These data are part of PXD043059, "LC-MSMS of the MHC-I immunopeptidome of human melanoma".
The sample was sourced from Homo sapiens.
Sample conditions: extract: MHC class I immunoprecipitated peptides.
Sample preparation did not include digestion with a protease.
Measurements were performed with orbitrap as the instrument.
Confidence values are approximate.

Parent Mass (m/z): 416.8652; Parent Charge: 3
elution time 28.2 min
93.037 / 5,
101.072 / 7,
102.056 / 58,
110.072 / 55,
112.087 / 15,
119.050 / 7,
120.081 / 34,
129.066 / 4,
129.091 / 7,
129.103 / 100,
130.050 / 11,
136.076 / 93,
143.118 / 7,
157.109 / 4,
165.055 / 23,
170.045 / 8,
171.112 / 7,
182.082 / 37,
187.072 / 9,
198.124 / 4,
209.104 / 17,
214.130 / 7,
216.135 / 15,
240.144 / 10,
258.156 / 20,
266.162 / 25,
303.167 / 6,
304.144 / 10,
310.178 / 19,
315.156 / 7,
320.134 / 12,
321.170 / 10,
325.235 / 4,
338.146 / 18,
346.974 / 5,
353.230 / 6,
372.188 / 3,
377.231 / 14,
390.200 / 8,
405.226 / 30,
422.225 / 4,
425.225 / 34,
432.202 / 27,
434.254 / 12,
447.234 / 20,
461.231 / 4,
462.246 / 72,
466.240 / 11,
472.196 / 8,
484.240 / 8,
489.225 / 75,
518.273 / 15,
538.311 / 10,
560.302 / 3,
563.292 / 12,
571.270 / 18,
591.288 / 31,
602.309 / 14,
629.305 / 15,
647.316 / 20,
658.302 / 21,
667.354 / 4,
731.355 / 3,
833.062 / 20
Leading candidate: RTFGESSKSSY (confidence 90%)
Modified residues: none
Elemental formula: C53H81N15O20
Calculated monoisotopic mass: 1247.5782 Da
Precursor mass error: -3.6 ppm
Matched intensity: 43%
Cleavages seen: 8 of 10
Source protein: Protocadherin-19 (PCDH19, Q8TAB3)
Location: 628-638
Residues whose order the peaks leave open: R1-T2
Peaks accounted for:
182.082	y1
484.240	y4
571.270	y5
658.302	y6
258.156	b2
405.226	b3
462.246	b4
591.288	b5
447.234	b8++
240.144	b2-H2O
377.231	a3
434.254	a4
563.292	a5
303.167	int SSK
390.200	int SSKS
102.056	imm. E
112.087	imm. R-NH3
120.081	imm. F
136.076	imm. Y
Further peaks fit a co-eluting peptide: RM(+15.99)QGLEAHKY [z=3] - b2 304.144, y2 310.178, b3 432.202, b4 489.225, y4 518.273, b5 602.309, y5 647.316, b6 731.355